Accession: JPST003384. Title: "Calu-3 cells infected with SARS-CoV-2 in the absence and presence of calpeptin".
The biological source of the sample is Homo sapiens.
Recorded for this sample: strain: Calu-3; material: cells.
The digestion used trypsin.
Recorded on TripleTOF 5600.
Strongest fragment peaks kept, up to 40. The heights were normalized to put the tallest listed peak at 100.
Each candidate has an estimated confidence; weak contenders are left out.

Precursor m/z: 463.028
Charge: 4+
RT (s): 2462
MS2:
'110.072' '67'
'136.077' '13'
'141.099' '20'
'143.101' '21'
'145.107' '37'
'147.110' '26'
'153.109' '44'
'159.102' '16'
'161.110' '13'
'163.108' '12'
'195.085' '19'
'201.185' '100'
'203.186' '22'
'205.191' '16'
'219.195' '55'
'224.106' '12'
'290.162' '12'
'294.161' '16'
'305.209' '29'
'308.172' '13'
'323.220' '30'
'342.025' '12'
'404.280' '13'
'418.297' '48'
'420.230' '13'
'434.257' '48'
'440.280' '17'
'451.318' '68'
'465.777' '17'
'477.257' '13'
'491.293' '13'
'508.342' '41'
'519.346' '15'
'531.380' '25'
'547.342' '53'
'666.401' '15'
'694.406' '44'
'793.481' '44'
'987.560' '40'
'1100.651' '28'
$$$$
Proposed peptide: (+304.21)-ELFVHGLPGSGK(+304.21) (prob. 0.90)
PTMs: an iTRAQ 8-plex tag on the N-terminus and an iTRAQ 8-plex tag on K12; Chemical formula: C71[13C]14H137N21[15N]2O22; Calculated mass: 1848.0719 Da; Bond coverage: 9 of 11; Precursor neutral mass: 1848.083 Da; Residues whose order the peaks leave open: P8-S10
Explained peaks: 110.072 is Imm-H, 308.172 is internal-HGL, 434.257 is b1, 451.318 is y1, 465.777 is b5++, 508.342 is y2, 519.346 is a2, 547.342 is b2, 694.406 is b3, 793.481 is b4, 987.560 is b6, 1100.651 is b7